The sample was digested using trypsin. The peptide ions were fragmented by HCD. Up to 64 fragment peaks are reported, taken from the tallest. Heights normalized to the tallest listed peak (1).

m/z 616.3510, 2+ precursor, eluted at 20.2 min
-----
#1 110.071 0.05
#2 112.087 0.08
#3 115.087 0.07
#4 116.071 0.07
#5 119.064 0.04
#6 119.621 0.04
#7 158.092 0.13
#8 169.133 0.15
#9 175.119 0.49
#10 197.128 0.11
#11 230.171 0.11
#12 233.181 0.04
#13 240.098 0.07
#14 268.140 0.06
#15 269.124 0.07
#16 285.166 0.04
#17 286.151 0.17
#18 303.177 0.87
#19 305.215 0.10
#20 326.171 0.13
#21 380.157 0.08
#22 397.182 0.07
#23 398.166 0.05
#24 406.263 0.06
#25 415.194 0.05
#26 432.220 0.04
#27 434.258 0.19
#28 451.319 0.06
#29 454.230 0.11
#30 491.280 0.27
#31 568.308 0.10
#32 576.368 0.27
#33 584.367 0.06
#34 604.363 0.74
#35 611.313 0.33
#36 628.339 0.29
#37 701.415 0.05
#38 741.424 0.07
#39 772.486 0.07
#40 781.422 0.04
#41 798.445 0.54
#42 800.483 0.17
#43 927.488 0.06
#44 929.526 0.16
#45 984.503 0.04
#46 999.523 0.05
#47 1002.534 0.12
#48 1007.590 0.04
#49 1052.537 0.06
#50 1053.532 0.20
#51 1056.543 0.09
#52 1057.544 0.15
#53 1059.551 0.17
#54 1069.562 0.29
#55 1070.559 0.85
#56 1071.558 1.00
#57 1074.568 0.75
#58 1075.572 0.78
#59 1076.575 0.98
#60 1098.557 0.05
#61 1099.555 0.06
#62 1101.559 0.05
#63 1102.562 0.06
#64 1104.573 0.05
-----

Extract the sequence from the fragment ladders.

The 2+ precursor ion, m/z 616.3510, has neutral mass 1230.687 Da.

The y-ion series, read from the C-terminus, with a start of 19.018 (water plus a proton):
y1 175.119: +156.101 = R
y2 303.177: +128.058 = Q
y3 432.220: +129.043 = E
y5 628.339: +196.119 = possibly P + V (order not shown)
y6 741.424: +113.085 = L/I
y7 798.445: +57.021 = G
Gap between the last y ion and the whole peptide (MH+): 433.25 = E with the terminal +304.21

The b ions, taken from the N-terminus, build up from a proton (1.007):
b1 434.258: +433.251 = E with the terminal +304.21
b2 491.280: +57.022 = G
b3 604.363: +113.083 = L/I
b4 701.415: +97.052 = P
b5 800.483: +99.068 = V
b6 929.526: +129.043 = E
Final b -> MH+ less water: 284.16 = possibly Q + R (order not shown)

It matches [+304.2071]-EGLPVEQR, which is 1230.689 Da by calculation. Note that the steps do not separate L from I.

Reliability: 99%
Assignments: 112.09: immonium R-17; 158.09: y1-17; 175.12: y1; 285.17: y2-18; 286.15: y2-17; 303.18: y2; 305.22: whole tag; 326.17: int(PVE); 406.26: a1; 415.19: y3-17; 432.22: y3; 434.26: b1; 454.23: int(PVEQ); 491.28: b2; 576.37: a3; 604.36: b3; 611.31: y5-17; 628.34: y5; 701.42: b4; 741.42: y6; 772.49: a5; 781.42: y7-17; 798.45: y7; 800.48: b5; 929.53: b6